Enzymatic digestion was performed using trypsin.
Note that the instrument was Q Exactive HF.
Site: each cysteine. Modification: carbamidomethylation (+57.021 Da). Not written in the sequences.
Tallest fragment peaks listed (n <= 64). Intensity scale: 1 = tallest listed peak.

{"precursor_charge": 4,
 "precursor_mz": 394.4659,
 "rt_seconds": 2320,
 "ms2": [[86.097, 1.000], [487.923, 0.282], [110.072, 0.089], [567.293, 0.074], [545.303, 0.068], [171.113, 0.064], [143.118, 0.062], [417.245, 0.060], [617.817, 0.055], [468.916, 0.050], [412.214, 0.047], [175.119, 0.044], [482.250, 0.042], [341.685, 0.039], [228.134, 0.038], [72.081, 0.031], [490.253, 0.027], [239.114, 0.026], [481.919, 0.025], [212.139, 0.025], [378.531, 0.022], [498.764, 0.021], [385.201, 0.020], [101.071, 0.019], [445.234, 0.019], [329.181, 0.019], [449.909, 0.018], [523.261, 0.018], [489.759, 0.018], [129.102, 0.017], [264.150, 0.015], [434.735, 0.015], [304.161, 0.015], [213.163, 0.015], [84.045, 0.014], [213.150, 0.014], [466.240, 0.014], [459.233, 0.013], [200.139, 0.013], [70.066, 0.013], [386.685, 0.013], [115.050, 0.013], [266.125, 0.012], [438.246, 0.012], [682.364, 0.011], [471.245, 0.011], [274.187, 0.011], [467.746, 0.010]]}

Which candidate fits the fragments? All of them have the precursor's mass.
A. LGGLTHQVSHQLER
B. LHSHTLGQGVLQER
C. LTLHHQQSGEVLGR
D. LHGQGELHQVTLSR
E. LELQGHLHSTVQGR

The answer is A. Looking at matched b and y ions, we get 18 for A, 5 for B, 2 for C, 2 for D and 2 for E.

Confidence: very strong
Ion assignments:
72.081,Imm-V
84.045,Imm-E-H2O
86.097,Imm-L/I
101.071,Imm-Q
110.072,Imm-H
115.050,GG internal
143.118,a2
171.113,b2
175.119,y1
200.139,a3
228.134,b3
239.114,TH internal
264.150,y4-H2O(2+)
266.125,HQ internal
304.161,y2
329.181,GGLT internal
341.685,y5(2+)
378.531,y9(3+)
385.201,y6(2+)
412.214,y10(3+)
417.245,y3
434.735,y7(2+)
449.909,y11(3+)
466.240,THQV internal
468.916,y12(3+)
487.923,y13(3+)
489.759,y8-H2O(2+)
490.253,y8-NH3(2+)
498.764,y8(2+)
545.303,y4
567.293,y9(2+)
617.817,y10(2+)
682.364,y5